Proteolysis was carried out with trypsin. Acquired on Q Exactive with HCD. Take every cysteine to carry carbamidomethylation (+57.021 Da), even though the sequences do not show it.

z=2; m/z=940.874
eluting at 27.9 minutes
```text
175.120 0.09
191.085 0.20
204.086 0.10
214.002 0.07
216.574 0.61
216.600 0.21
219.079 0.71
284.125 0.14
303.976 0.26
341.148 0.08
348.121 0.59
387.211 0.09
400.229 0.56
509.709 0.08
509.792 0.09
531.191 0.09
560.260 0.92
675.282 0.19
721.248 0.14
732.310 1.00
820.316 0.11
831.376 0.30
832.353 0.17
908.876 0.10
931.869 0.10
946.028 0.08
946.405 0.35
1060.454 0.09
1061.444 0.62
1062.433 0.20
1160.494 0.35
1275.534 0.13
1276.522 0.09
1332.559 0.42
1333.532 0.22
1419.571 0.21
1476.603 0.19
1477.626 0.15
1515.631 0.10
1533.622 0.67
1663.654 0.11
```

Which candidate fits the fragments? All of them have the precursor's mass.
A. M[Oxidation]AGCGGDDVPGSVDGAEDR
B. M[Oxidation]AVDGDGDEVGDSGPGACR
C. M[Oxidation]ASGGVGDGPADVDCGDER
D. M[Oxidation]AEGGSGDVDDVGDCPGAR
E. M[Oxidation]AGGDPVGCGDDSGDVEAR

D, that is, M[Oxidation]AEGGSGDVDDVGDCPGAR.

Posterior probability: 0.99
Fragment annotation: 175.12 y1; 191.09 a2; 219.08 b2; 284.13 b3-CH4SO; 341.15 b4-CH4SO; 348.12 b3; 400.23 y4; 531.19 b6-H2O; 560.26 y5; 675.28 y6; 721.25 b8; 732.31 y7; 820.32 b9; 831.38 y8; 908.88 precursor-CH4SO 2+; 931.87 precursor-H2O 2+; 946.41 y9; 1061.44 y10; 1160.49 y11; 1275.53 y12; 1332.56 y13; 1419.57 y14; 1476.60 y15; 1515.63 y16-H2O; 1533.62 y16